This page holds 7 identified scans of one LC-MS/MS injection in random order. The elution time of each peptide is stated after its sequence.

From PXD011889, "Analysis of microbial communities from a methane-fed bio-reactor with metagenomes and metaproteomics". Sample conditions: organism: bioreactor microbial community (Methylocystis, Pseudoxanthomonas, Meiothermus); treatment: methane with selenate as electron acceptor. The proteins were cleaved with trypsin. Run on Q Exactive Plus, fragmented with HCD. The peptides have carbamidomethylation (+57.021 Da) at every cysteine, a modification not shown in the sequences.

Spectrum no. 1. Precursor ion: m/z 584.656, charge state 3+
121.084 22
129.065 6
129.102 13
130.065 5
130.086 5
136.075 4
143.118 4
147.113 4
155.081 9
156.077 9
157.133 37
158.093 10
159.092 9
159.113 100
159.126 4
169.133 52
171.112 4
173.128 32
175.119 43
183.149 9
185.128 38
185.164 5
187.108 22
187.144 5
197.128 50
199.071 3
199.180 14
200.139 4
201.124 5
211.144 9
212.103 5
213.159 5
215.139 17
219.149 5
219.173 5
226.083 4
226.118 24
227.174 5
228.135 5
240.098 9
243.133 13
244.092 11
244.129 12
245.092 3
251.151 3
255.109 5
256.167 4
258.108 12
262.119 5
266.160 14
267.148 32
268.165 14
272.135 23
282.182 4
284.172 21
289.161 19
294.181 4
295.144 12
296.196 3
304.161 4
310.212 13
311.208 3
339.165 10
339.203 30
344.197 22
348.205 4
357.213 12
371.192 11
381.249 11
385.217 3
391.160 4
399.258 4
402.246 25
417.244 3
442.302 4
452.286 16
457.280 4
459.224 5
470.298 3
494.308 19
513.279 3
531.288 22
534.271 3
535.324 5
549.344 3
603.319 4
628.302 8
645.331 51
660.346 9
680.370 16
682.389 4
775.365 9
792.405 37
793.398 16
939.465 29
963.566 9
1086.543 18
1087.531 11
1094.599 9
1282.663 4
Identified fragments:
175.119 → y1 +R
289.161 → y2 +N
402.246 → y3 +I
531.288 → y4 +E
645.331 → y5 +N
792.405 → y6 +F
939.465 → y7 +F
1086.543 → y8 +F
1282.663 → y10 +PV
185.128 → b2 +LA
256.167 → b3 +A
357.213 → b4 +T
470.298 → b5 +L
158.093 → y1-NH3
272.135 → y2-NH3
385.217 → y3-NH3
513.279 → y4-H2O
628.302 → y5-NH3
775.365 → y6-NH3
339.203 → b4-H2O
452.286 → b5-H2O
549.344 → b6-H2O
157.133 → a2
442.302 → a5
226.118 → internal AAT-H2O
244.129 → internal AAT
310.212 → internal LPV
344.197 → internal PVF
391.160 → internal FNE
457.280 → internal LPVF
Best candidate: LAATLPVFFFNEINR
Posterior probability: 99%
tR = 56.1 min

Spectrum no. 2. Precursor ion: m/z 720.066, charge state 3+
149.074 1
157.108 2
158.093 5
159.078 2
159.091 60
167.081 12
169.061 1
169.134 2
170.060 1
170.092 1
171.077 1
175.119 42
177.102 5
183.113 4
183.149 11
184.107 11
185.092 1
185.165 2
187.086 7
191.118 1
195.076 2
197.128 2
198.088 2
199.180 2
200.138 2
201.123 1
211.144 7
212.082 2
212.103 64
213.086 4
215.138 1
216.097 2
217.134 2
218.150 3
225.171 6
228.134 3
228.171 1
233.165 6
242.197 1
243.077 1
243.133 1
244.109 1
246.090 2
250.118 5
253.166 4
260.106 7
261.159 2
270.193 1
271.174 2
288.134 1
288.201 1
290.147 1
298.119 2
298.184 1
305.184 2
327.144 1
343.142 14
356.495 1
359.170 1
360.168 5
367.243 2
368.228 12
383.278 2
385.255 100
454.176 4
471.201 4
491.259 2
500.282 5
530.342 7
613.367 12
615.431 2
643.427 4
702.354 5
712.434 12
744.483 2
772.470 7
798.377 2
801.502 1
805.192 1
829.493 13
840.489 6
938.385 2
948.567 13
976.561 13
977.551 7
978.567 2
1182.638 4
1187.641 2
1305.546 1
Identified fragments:
175.119 → y1 +R
288.201 → y2 +L
385.255 → y3 +P
500.282 → y4 +D
613.367 → y5 +L
712.434 → y6 +V
840.489 → y7 +Q
1182.638 → y10 +PNM
270.193 → b2 +RI
383.278 → b3 +L
530.342 → b4 +F
643.427 → b5 +L
772.470 → b6 +E
829.493 → b7 +G
976.561 → b8 +F
1187.641 → b10 +PN
157.108 → y1-H2O
158.093 → y1-NH3
271.174 → y2-NH3
367.243 → y3-H2O
368.228 → y3-NH3
298.184 → y5-H2O++
253.166 → b2-NH3
242.197 → a2
615.431 → a5
948.567 → a8
183.149 → internal PL-CO
184.107 → internal PN-CO
185.092 → internal DP-CO
200.138 → internal QV-CO
211.144 → internal PL
212.103 → internal PN
213.086 → internal DP
215.138 → internal LE-CO
228.134 → internal QV
233.165 → internal LF-CO
243.133 → internal LE
246.090 → internal NM
260.106 → internal MQ
261.159 → internal LF
343.142 → internal PNM
359.170 → internal FPN
471.201 → internal PNMQ
Best candidate: RILFLEGFPNMQVLDPLR
Posterior probability: 99%
tR = 54.7 min

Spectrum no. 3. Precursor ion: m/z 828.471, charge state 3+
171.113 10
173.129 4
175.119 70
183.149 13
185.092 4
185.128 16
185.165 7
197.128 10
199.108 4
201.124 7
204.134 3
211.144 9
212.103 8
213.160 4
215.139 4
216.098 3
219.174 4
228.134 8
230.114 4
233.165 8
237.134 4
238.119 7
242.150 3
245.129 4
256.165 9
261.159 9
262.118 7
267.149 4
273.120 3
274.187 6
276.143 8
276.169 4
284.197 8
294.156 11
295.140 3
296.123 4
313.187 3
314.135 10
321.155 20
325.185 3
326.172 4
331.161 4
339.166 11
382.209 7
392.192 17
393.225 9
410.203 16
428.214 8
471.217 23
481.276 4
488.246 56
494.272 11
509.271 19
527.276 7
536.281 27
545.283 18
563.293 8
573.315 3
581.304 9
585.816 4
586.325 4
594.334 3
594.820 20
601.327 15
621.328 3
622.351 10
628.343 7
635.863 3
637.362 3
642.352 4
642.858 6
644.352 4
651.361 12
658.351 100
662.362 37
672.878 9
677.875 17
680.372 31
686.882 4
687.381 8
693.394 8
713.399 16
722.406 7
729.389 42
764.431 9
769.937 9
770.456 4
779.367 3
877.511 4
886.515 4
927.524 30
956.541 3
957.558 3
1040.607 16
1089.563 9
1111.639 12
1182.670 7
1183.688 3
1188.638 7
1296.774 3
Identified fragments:
175.119 → y1 +R
488.246 → y4 +PTD
601.327 → y5 +L
658.351 → y6 +G
729.389 → y7 +A
927.524 → y9 +VV
1040.607 → y10 +L
1111.639 → y11 +A
1182.670 → y12 +A
294.156 → b3 +GVH
393.225 → b4 +V
494.272 → b5 +T
581.304 → b6 +S
680.372 → b7 +V
1089.563 → b12
545.283 → b12++
1188.638 → b13 +V
594.820 → b13++
651.361 → b14++ +L
686.882 → b15++ +A
722.406 → b16++ +A
273.120 → y2-NH3
471.217 → y4-NH3
276.143 → b3-H2O
563.293 → b6-H2O
662.362 → b7-H2O
536.281 → b12-H2O++
585.816 → b13-H2O++
642.352 → b14-H2O++
677.875 → b15-H2O++
713.399 → b16-H2O++
769.937 → b17-H2O++
171.113 → internal AV
173.129 → internal VT-CO
183.149 → internal LP-CO
185.092 → internal PS
185.128 → internal LA
185.165 → internal VL-CO
197.128 → internal VP
199.108 → internal PT
201.124 → internal VT
211.144 → internal LP
213.160 → internal VL
228.134 → internal VAG
237.134 → internal VH
242.150 → internal AGL
256.165 → internal LAA
284.197 → internal AVL
296.123 → internal PTD-H2O
314.135 → internal PTD
339.166 → internal PGPS
410.203 → internal PGPSA
509.271 → internal PGPSAV
Best candidate: GVHVTSVPGPSAVLAALVVAGLPTDR
Posterior probability: 99%
tR = 56.3 min

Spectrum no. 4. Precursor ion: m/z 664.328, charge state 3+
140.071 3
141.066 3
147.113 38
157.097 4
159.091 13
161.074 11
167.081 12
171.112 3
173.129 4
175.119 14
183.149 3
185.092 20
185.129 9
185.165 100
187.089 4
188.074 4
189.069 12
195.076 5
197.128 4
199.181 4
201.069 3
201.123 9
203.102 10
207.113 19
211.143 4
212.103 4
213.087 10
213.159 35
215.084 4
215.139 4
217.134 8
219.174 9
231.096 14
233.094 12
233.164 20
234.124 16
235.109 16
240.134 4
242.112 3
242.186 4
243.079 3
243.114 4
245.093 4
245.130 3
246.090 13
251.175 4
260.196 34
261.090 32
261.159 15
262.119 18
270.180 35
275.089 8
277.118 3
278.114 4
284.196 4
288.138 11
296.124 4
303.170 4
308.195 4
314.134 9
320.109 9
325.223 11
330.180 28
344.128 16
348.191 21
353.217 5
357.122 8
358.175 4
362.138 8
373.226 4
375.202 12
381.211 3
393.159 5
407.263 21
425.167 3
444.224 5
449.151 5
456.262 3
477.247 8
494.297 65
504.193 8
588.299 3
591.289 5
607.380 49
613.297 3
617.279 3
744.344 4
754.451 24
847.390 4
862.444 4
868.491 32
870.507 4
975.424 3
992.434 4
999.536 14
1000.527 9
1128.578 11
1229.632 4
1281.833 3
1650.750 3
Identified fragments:
147.113 → y1 +K
260.196 → y2 +L
407.263 → y3 +F
494.297 → y4 +S
607.380 → y5 +L
754.451 → y6 +F
868.491 → y7 +N
999.536 → y8 +M
1128.578 → y9 +E
1229.632 → y10 +T
213.159 → b2 +LV
270.180 → b3 +G
992.434 → b9
744.344 → b7-H2O
185.165 → a2
242.186 → a3
157.097 → internal VG
161.074 → internal GM-CO
173.129 → internal LS-CO
185.092 → internal TT-H2O
189.069 → internal GM
201.123 → internal LS
203.102 → internal TT
207.113 → internal SF-CO
213.087 → internal ET-H2O
231.096 → internal ET
233.094 → internal ME-CO
233.164 → internal FL-CO
234.124 → internal NF-CO
235.109 → internal SF
243.079 → internal ME-H2O
246.090 → internal MN
261.090 → internal ME
261.159 → internal FL
262.119 → internal NF
288.138 → internal VGM
320.109 → internal GMM
330.180 → internal FLS-H2O
344.128 → internal MET-H2O
348.191 → internal FLS
362.138 → internal MET
375.202 → internal NFL
393.159 → internal MNF
449.151 → internal GMME
Best candidate: LVGMMETTEMNFLSFLK
Posterior probability: 99%
tR = 57.9 min

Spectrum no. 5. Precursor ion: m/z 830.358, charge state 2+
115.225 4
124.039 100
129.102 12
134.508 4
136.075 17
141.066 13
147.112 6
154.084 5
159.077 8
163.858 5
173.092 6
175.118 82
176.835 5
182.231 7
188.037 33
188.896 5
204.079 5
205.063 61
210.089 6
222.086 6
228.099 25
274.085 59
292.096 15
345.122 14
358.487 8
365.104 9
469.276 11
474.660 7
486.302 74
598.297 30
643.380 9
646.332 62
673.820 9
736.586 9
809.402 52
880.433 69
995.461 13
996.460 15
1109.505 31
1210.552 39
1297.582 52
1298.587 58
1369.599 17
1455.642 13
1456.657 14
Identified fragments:
175.118 → y1 +R
486.302 → y4 +PTL
646.332 → y5 +C
809.402 → y6 +Y
880.433 → y7 +A
995.461 → y8 +D
1109.505 → y9 +N
1210.552 → y10 +T
1297.582 → y11 +S
1455.642 → y13 +SA
205.063 → b2 +GM[Oxidation]
292.096 → b3 +S
469.276 → y4-NH3
141.066 → b2-CH4SO
228.099 → b3-CH4SO
274.085 → b3-H2O
345.122 → b4-H2O
159.077 → internal SA
136.075 → imm(Y)
996.460 → y8 isotope
1298.587 → y11 isotope
1456.657 → y13 isotope
Best candidate: GM[Oxidation]SASTNDAYCPTLR
Posterior probability: 99%
tR = 21.6 min

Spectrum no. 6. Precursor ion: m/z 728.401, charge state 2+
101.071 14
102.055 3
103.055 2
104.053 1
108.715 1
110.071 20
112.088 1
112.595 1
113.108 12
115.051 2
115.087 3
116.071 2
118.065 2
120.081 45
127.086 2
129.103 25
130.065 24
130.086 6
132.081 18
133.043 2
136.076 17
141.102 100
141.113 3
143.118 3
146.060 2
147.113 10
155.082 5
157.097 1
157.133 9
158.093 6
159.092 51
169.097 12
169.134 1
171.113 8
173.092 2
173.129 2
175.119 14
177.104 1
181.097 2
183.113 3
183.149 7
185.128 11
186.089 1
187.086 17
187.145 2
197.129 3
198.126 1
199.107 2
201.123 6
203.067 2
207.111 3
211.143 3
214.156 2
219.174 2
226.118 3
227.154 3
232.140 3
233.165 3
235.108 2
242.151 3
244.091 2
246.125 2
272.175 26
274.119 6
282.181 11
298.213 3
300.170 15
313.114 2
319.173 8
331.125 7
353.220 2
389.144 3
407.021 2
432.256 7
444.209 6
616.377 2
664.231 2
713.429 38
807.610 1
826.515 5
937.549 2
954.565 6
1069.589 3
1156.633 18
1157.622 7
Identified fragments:
175.119 → y1 +R
232.140 → y2 +G
319.173 → y3 +S
432.256 → y4 +L
616.377 → y6 +AL
713.429 → y7 +P
826.515 → y8 +L
954.565 → y9 +Q
1069.589 → y10 +D
1156.633 → y11 +S
300.170 → b2 +IW
158.093 → y1-NH3
937.549 → y9-NH3
272.175 → a2
282.181 → internal LPA
298.213 → internal ALL
313.114 → internal SDQ-H2O
331.125 → internal SDQ
389.144 → internal WSD
444.209 → internal SDQL
101.071 → imm(Q)
112.088 → imm(R-NH3)
159.092 → imm(W)
Best candidate: IWSDQLPALLSGR
Posterior probability: 99%
tR = 50.1 min

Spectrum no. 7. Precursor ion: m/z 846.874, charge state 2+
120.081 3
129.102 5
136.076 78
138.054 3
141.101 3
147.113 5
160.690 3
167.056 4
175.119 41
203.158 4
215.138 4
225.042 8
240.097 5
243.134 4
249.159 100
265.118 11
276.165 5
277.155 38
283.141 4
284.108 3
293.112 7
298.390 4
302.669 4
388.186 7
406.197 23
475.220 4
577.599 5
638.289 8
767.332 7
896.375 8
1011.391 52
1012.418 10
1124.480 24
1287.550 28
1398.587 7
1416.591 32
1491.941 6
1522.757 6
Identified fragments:
175.119 → y1 +R
638.289 → y5
767.332 → y6 +E
896.375 → y7 +E
1124.480 → y9 +ID
1287.550 → y10 +Y
1416.591 → y11 +E
277.155 → b2 +YI
406.197 → b3 +E
1398.587 → y11-H2O
388.186 → b3-H2O
249.159 → a2
215.138 → internal IE-CO
243.134 → internal IE
265.118 → internal EY-CO
293.112 → internal EY
136.076 → imm(Y)
Best candidate: YIEYIDEEYNADR
Posterior probability: 99%
tR = 33.5 min